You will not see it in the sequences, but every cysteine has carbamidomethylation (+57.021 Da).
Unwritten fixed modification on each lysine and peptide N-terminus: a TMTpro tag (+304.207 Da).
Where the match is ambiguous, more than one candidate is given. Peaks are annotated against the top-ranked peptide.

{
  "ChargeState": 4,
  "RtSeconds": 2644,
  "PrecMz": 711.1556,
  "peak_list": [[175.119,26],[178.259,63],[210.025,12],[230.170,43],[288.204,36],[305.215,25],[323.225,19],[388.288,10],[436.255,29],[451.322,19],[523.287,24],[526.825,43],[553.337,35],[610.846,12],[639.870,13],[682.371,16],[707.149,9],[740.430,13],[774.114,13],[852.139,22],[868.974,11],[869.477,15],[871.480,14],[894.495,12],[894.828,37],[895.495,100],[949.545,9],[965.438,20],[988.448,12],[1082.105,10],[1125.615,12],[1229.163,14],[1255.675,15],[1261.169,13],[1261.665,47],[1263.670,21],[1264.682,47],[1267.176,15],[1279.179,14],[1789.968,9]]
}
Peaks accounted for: 175.12 [y1], 288.20 [y2], 305.22 [tag ion], 436.26 [b1], 523.29 [b2], 526.83 [b4^2+], 553.34 [y6^2+], 610.85 [y7^2+], 639.87 [b6^2+], 852.14 [b14^3+], 868.97 [b10^2+], 869.48 [b10^2+ M+1], 1789.97 [y12]
Proposed peptide: MSPKPELTEDQKQEIR (very strong, 99%)
PTMs: only the fixed ones
Theoretical neutral mass: 2840.5888 Da
Share of listed intensity explained: 32%
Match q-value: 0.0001
Source protein: Centrin-2 (Cetn2, Q9R1K9)

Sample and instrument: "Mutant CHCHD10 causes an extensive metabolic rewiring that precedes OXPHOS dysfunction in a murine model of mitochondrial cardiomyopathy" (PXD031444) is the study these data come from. organism=Mus musculus. Conditions of this sample: material: heart. Cleaved with trypsin. Acquisition details: instrument Orbitrap Fusion Lumos, fragmentation HCD.